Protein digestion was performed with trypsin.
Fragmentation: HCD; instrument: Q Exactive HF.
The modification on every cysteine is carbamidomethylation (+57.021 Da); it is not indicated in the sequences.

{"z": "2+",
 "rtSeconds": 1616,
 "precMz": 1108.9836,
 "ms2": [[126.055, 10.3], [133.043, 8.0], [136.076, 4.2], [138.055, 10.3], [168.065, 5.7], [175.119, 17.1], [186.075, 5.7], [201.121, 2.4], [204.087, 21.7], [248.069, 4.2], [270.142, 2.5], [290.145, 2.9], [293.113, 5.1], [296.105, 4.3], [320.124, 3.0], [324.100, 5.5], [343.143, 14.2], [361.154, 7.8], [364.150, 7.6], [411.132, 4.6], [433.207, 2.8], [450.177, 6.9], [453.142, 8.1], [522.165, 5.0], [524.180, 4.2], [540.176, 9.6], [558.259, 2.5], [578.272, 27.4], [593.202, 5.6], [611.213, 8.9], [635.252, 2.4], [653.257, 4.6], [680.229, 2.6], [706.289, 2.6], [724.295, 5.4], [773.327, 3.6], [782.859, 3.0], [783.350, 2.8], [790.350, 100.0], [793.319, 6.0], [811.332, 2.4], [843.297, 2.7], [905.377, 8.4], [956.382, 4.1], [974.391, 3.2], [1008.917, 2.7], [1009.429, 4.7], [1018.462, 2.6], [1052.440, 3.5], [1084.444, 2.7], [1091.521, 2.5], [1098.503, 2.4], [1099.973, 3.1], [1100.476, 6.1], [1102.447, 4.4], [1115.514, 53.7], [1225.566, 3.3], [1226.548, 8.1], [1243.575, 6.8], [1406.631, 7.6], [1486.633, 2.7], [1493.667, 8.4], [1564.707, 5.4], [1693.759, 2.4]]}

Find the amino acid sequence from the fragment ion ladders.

The uncharged mass of the precursor at m/z 1108.9836 (2+) is 2215.953 Da.

y ladder, starting at 19.018 for water plus a proton, read from the C-terminus:
y1 175.119: +156.101 = R
y2 290.145: +115.026 = D
y3 450.177: +160.032 = C(+57.02)
y4 578.272: +128.095 = K
y6 790.350: +212.078 = a gap that fits D + P (order open)
y7 905.377: +115.027 = D
y8 1018.462: +113.085 = L/I
y9 1115.514: +97.052 = P
y10 1243.575: +128.061 = Q
y11 1406.631: +163.056 = Y
y12 1493.667: +87.036 = S
y13 1564.707: +71.040 = A
y14 1693.759: +129.052 = E
End of the y ladder to MH+: 523.20 = residues left unassigned

b series read N-terminus first; origin at a proton (1.007):
b2 201.121: +200.114 = a gap that fits L/I + S, or T + V (order open)
b3 361.154: +160.033 = C(+57.02)
b5 653.257: +292.103 = a gap that fits E + Y (order open)
b6 724.295: +71.038 = A
b7 811.332: +87.037 = S
b8 974.391: +163.059 = Y
b9 1102.447: +128.056 = Q

From b 361.154, y 1693.759 and the neutral mass: 163.05 = Y

From these steps alone: [200.114 Da]CYEASYQPLD[212.078 Da]KCDR. Read L as L or I.

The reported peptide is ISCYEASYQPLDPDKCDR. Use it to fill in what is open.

IS weighs 200.116, for the gap of 200.114.
PD weighs 212.080, for the gap of 212.078.
Its calculated mass is 2215.951 Da, and the precursor gives 2215.953.

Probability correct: 0.99
Ions assigned:
| m/z | ion |
|---|---|
| 175.119 | y1 |
| 290.145 | y2 |
| 450.177 | y3 |
| 578.272 | y4 |
| 790.350 | y6 |
| 905.377 | y7 |
| 1018.462 | y8 |
| 1115.514 | y9 |
| 558.259 | y9++ |
| 1243.575 | y10 |
| 1406.631 | y11 |
| 1493.667 | y12 |
| 1564.707 | y13 |
| 782.859 | y13++ |
| 1693.759 | y14 |
| 1008.917 | y16++ |
| 1052.440 | y17++ |
| 201.121 | b2 |
| 361.154 | b3 |
| 653.257 | b5 |
| 724.295 | b6 |
| 811.332 | b7 |
| 974.391 | b8 |
| 1102.447 | b9 |
| 773.327 | y6-NH3 |
| 1225.566 | y10-H2O |
| 1226.548 | y10-NH3 |
| 343.143 | b3-H2O |
| 635.252 | b5-H2O |
| 706.289 | b6-H2O |
| 793.319 | b7-H2O |
| 956.382 | b8-H2O |
| 1084.444 | b9-H2O |
| 1099.973 | p-H2O++ |
| 1100.476 | p-NH3++ |
| 248.069 | int. SC |
| 293.113 | int. YE |
| 296.105 | int. CY-CO |
| 324.100 | int. CY |
| 364.150 | int. YEA |
| 411.132 | int. SCY |
| 453.142 | int. CYE |
| 524.180 | int. CYEA |
| 540.176 | int. SCYE |
| 133.043 | C(cam) immonium |
| 136.076 | Y immonium |